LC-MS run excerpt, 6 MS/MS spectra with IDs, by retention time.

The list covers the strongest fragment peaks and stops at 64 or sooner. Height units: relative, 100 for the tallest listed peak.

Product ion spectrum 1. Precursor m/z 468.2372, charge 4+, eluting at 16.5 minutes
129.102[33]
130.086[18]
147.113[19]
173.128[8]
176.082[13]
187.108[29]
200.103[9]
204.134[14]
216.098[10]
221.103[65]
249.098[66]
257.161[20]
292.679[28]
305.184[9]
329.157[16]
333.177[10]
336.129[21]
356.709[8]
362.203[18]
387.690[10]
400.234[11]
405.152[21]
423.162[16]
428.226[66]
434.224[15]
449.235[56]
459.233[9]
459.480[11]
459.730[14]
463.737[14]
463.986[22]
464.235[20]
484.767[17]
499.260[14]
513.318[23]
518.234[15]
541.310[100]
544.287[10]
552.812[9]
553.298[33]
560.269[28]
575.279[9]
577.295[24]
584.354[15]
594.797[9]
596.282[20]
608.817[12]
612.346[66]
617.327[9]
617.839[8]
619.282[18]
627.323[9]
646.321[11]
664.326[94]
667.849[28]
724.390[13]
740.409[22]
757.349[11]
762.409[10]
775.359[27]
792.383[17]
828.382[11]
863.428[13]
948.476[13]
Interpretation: [-17.0265]-QHSSLTQHQRIHTGEK (prob. 98%)
Fragment ions:
* 147.113 = y1
* 333.177 = y3
* 434.224 = y4
* 484.767 = y8++
* 553.298 = y9++
* 617.327 = y10++
* 667.849 = y11++
* 724.390 = y12++
* 249.098 = b2
* 336.129 = b3
* 423.162 = b4
* 575.279 = b15+++
* 129.102 = y1-H2O
* 130.086 = y1-NH3
* 544.287 = y9-H2O++
* 608.817 = y10-NH3++
* 405.152 = b4-H2O
* 518.234 = b5-H2O
* 619.282 = b6-H2O
* 221.103 = a2
* 463.737 = prec-H2O++++
* 463.986 = prec-NH3++++
* 464.235 = prec-NH3++++ iso1

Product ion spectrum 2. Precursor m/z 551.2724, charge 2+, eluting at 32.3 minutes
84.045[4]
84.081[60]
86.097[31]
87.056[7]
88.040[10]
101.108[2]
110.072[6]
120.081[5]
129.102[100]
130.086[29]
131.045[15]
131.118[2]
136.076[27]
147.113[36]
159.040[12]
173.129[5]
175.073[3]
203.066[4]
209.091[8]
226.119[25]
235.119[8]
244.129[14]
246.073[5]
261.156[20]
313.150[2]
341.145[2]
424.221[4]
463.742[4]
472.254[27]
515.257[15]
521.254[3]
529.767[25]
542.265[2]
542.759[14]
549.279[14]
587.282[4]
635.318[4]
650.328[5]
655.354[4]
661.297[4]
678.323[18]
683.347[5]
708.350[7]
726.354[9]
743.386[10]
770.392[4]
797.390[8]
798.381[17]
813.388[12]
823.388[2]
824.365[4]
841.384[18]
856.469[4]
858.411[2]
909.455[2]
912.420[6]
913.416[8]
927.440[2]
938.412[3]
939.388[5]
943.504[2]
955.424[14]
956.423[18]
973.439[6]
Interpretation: [+43.0058]-DSIRYYNK (prob. 99%)
Fragment ions:
* 147.113 = y1
* 261.156 = y2
* 424.221 = y3
* 587.282 = y4
* 743.386 = y5
* 856.469 = y6
* 943.504 = y7
* 472.254 = y7++
* 159.040 = b1
* 246.073 = b2
* 515.257 = b4
* 678.323 = b5
* 841.384 = b6
* 955.424 = b7
* 129.102 = y1-H2O
* 130.086 = y1-NH3
* 244.129 = y2-NH3
* 726.354 = y5-NH3
* 463.742 = y7-NH3++
* 341.145 = b3-H2O
* 661.297 = b5-NH3
* 824.365 = b6-NH3
* 131.045 = a1
* 650.328 = a5
* 813.388 = a6
* 927.440 = a7
* 542.265 = prec-H2O++
* 542.759 = prec-NH3++
* 84.081 = imm(K-NH3)
* 86.097 = imm(L/I)
* 87.056 = imm(N)
* 88.040 = imm(D)
* 101.108 = imm(K)
* 136.076 = imm(Y)

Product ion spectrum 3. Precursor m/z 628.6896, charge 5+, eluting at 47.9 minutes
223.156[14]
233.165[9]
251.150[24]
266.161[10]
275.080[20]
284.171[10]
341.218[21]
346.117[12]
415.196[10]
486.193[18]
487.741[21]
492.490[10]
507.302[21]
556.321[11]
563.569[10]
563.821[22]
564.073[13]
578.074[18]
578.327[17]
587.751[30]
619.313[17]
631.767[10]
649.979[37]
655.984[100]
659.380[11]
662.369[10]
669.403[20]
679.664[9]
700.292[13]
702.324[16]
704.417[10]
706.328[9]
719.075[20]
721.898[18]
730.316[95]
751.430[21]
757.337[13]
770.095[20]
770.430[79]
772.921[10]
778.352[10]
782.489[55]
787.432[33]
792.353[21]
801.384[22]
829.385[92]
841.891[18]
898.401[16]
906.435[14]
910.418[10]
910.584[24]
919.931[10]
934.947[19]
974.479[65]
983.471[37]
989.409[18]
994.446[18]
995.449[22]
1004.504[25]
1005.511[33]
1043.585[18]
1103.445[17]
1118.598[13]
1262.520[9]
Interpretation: [+42.0106]-GDDRPFVC[+57.0215]NAPGC[+57.0215]GQRFTNEDHLAVHK (prob. 90%)
Fragment ions:
* 284.171 = y2
* 704.417 = y6
* 906.435 = y15++
* 934.947 = y16++
* 983.471 = y17++
* 655.984 = y17+++
* 679.664 = y18+++
* 486.193 = b4
* 730.316 = b6
* 829.385 = b7
* 415.196 = b7++
* 989.409 = b8
* 587.751 = b10++
* 266.161 = y2-H2O
* 702.324 = a6
* 801.384 = a7
* 275.080 = int(GC[+57.0215]G)
* 346.117 = int(C[+57.0215]NA)
Likely co-fragmented peptide: RTINALLKPVC[+57.0215]YNPPK, charge 3, m/z 628.69; its peaks: y3 341.218, b5 556.321, b6 669.403, y6 778.352, b7 782.489, b8 910.584, y8 974.479

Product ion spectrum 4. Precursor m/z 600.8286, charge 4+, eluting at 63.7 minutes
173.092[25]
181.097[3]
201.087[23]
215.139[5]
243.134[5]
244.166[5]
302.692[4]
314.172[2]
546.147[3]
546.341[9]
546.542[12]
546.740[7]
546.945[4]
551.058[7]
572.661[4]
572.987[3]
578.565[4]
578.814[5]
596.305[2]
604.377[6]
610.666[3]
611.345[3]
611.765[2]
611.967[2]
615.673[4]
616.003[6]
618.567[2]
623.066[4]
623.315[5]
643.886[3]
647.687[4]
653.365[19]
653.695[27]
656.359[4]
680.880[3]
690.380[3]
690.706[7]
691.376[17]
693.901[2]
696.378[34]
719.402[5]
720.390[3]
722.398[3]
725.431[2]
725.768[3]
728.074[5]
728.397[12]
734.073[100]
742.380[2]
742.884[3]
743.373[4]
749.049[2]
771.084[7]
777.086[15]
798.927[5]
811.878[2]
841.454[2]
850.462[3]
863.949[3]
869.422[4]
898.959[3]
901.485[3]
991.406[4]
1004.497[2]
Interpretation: AELELELGRIRSNAEDTLRSK (prob. 90%)
Fragment ions:
* 604.377 = y5
* 302.692 = y5++
* 719.402 = y6
* 572.661 = y15+++
* 615.673 = y16+++
* 653.365 = y17+++
* 696.378 = y18+++
* 734.073 = y19+++
* 777.086 = y20+++
* 201.087 = b2
* 314.172 = b3
* 841.454 = b15++
* 898.959 = b16++
* 173.092 = a2
* 215.139 = int(TL)
* 243.134 = int(EL)
* 616.003 = y16+++ iso1
* 653.695 = y17+++ iso1

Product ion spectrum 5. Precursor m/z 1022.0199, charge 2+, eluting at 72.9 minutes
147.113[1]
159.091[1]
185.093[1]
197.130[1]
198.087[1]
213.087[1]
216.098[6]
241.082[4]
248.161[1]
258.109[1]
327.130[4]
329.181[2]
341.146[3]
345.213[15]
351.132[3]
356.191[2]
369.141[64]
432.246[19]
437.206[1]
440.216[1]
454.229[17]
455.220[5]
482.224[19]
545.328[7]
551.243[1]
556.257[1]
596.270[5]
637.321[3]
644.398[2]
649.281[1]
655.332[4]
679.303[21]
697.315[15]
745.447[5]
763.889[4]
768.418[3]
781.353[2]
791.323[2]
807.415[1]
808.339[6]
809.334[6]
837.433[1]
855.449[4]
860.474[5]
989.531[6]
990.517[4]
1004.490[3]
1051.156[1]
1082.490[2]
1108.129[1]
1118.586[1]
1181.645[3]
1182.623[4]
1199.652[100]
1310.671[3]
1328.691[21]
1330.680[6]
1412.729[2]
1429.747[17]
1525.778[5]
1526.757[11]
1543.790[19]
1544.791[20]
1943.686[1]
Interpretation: QEQINTEPLEDTVLSPTK selected as M+1 (prob. 90%)
Fragment ions:
* 147.113 = y1
* 248.161 = y2
* 345.213 = y3
* 432.246 = y4
* 545.328 = y5
* 644.398 = y6
* 745.447 = y7
* 860.474 = y8
* 1199.652 = y11
* 1328.691 = y12
* 1429.747 = y13
* 1543.790 = y14
* 258.109 = b2
* 1181.645 = y11-H2O
* 1182.623 = y11-NH3
* 1310.671 = y12-H2O
* 1412.729 = y13-NH3
* 1525.778 = y14-H2O
* 1526.757 = y14-NH3
* 763.889 = y14-NH3++
* 241.082 = b2-NH3
* 369.141 = b3-NH3
* 482.224 = b4-NH3
* 596.270 = b5-NH3
* 697.315 = b6-NH3
* 185.093 = int(SP)
* 198.087 = int(NT-H2O)
* 216.098 = int(NT)
* 329.181 = int(INT)
* 356.191 = int(QIN)
* 655.332 = int(PLEDTV)
* 1544.791 = y14 iso1

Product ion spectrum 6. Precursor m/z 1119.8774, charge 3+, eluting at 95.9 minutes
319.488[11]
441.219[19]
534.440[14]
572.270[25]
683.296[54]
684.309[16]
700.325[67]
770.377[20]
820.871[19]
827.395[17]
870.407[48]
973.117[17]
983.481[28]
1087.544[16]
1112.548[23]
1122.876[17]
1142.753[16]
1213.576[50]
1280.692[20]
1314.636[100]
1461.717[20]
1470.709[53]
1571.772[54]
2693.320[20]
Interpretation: DGTANLQPQTLDTNGFLTGVTTELNDTVYMK (prob. 90%)
Fragment ions:
* 441.219 = y3
* 870.407 = y7
* 983.481 = y8
* 1112.548 = y9
* 1213.576 = y10
* 1314.636 = y11
* 1470.709 = y13
* 1571.772 = y14
* 572.270 = b6
* 700.325 = b7
* 683.296 = b7-NH3

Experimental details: Derived from Homo sapiens. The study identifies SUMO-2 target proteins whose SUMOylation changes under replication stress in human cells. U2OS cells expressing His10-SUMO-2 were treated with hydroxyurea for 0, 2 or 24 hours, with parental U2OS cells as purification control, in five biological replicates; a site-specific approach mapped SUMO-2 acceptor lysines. Digestion: trypsin. Frag. method: HCD.